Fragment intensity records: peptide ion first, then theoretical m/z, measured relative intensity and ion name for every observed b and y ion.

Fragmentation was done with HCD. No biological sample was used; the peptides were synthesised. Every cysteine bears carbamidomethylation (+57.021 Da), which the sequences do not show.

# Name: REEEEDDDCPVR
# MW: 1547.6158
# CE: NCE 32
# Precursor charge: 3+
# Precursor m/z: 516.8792
mass;Relative intensity;Ion
175.119;380;y1
186.124;120;y3²⁺
266.139;60;y4²⁺
274.187;100;y2
286.151;140;b2
371.240;1000;y3
415.194;240;b3
531.271;470;y4
544.236;470;b4
646.298;250;y5
673.279;280;b5
761.325;120;y6
788.306;190;b6
876.352;90;y7
903.333;140;b7
1018.360;200;b8